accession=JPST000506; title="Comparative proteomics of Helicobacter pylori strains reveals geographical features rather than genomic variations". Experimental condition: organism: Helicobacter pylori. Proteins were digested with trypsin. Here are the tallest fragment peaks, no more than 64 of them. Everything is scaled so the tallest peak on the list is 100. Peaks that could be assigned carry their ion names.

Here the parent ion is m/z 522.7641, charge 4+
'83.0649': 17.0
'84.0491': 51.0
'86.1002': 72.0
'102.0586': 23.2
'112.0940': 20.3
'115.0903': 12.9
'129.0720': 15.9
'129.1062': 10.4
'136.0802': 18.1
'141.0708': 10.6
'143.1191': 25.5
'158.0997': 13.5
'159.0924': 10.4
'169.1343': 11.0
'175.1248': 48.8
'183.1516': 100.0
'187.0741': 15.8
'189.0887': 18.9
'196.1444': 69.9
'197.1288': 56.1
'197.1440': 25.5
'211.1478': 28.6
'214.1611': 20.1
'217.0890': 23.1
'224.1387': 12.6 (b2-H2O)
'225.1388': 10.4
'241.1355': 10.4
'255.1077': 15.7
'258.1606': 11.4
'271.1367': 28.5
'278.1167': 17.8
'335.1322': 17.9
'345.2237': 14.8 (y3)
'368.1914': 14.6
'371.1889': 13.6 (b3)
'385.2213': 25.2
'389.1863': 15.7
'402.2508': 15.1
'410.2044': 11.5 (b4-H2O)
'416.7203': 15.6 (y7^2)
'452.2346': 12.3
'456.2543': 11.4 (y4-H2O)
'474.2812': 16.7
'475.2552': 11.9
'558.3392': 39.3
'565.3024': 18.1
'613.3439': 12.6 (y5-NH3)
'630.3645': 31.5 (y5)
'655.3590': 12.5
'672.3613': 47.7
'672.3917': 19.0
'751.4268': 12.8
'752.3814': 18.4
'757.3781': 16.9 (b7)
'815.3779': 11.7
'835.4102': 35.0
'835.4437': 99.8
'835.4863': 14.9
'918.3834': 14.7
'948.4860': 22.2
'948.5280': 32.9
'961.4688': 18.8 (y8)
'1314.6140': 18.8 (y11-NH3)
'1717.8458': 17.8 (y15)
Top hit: QIEGISEVRDESDREGIR
Match confidence: 0.90
Mods: none
Chemical formula: C84H142N28O34
Monoisotopic mass: 2087.0243 Da
Precursor mass error: +1.4 ppm
Intensity explained: 13%
Backbone bonds with an ion: 6 of 17
Taxon: Helicobacter pylori
Residues the ladder does not order: Q1-E3, G4-E7, V8-D10, S12-D13, R14-E15, G16-R18